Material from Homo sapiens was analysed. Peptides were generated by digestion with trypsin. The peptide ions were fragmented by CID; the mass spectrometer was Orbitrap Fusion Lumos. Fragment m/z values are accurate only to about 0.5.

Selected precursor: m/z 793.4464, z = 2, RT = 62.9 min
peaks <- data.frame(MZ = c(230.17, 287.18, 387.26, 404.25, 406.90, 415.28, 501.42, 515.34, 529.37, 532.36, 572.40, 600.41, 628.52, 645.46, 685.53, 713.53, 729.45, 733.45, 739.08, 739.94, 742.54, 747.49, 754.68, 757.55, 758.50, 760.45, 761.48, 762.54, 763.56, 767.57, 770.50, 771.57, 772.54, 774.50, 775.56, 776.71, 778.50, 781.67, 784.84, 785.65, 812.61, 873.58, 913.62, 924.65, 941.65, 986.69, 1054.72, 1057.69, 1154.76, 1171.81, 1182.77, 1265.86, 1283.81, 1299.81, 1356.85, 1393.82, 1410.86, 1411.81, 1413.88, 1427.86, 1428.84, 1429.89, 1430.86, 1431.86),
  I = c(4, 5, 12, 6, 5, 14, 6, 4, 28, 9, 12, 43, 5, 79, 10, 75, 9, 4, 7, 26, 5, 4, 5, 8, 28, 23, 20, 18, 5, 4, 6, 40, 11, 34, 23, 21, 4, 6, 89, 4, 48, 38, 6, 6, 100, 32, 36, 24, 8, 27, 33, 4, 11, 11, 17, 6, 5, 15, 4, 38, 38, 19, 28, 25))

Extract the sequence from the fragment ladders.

Precursor m/z = 793.4464, charge = 2+, neutral mass = 1584.878 Da.

Beginning at water plus a proton (19.018), read the y ions from the C-terminus:
y 404.25: +385.23 = residues not identified by this step
y 532.36: +128.11 = Q
y 645.46: +113.10 = L/I
y 774.50: +129.04 = E
y 873.58: +99.08 = V
y 986.69: +113.11 = L/I
y 1057.69: +71.00 = A
y 1171.81: +114.12 = N
y 1299.81: +128.00 = Q
Subtract the last y ion from the whole peptide (MH+): 286.08 = G with the terminal +229.16

The b-ion series, read from the N-terminus, with a start of 1.007 (one proton):
b1 287.18: +286.17 = G with the terminal +229.16
b2 415.28: +128.10 = Q
b3 529.37: +114.09 = N
b4 600.41: +71.04 = A
b5 713.53: +113.12 = L/I
b6 812.61: +99.08 = V
b7 941.65: +129.04 = E
b8 1054.72: +113.07 = L/I
b9 1182.77: +128.05 = Q
b10 1283.81: +101.04 = T
b11 1411.81: +128.00 = Q
Final b -> MH+ less water: 156.06 = R

Assigned peptide [+229.1629]-GQNALVELQTQR, theoretical mass 1584.879 Da. The steps do not tell L from I, so the letters chosen there are not shown by the ladders.

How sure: near certain, 99%
Labelled peaks:
* 404.25 = y3 +TQR
* 532.36 = y4 +Q
* 645.46 = y5 +L
* 774.50 = y6 +E
* 873.58 = y7 +V
* 986.69 = y8 +L
* 1057.69 = y9 +A
* 1171.81 = y10 +N
* 1299.81 = y11 +Q
* 287.18 = b1 +[+229.1629]-G
* 415.28 = b2 +Q
* 529.37 = b3 +N
* 600.41 = b4 +A
* 713.53 = b5 +L
* 812.61 = b6 +V
* 941.65 = b7 +E
* 1054.72 = b8 +L
* 1182.77 = b9 +Q
* 1283.81 = b10 +T
* 1411.81 = b11 +Q
* 515.34 = y4-NH3
* 628.52 = y5-NH3
* 757.55 = y6-NH3
* 924.65 = b7-NH3
* 1265.86 = b10-H2O
* 1393.82 = b11-H2O
* 501.42 = a3
* 572.40 = a4
* 685.53 = a5
* 913.62 = a7
* 387.26 = a2 or y3-NH3
* 784.84 = precursor-H2O++